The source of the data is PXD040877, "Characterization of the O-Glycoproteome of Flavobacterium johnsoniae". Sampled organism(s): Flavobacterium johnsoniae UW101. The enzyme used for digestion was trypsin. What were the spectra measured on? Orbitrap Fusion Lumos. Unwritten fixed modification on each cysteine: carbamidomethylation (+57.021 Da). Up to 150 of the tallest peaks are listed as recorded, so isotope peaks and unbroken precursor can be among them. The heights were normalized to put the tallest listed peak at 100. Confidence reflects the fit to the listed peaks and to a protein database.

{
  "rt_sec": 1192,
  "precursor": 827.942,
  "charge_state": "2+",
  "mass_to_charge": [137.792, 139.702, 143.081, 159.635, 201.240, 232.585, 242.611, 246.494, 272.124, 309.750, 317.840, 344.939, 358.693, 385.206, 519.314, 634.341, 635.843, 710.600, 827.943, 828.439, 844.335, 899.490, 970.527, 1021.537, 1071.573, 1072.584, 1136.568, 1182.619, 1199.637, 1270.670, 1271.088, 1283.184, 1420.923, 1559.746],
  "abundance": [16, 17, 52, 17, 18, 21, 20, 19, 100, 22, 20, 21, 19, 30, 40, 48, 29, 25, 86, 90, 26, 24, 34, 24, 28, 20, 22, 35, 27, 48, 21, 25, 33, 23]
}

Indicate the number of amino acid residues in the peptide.
16 amino acid residues.

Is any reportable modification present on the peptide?
Yes, it is modified: deamidation on N11.

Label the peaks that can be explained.
519.314 y5, 634.341 y6, 899.490 y8, 970.527 y9, 1071.573 y10, 1199.637 y11, 1270.670 y12, 635.843 y12(2+), 143.081 b2, 272.124 b3, 385.206 b4, 1021.537 b10, 1136.568 b11, 1182.619 y11-NH3, 827.943 parent(2+), 828.439 parent(2+) 13C, 1072.584 y10 13C

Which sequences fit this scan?
AAEIAQTAHKN(deam)GTTLK
Estimated probability: 0.99

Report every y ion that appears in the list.
y5, y6, y8, y9, y10, y11 and y12.

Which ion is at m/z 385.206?
The ion b4 gives the peak at m/z 385.206; it corresponds to the first 4 residues (AAEI), charge 1+.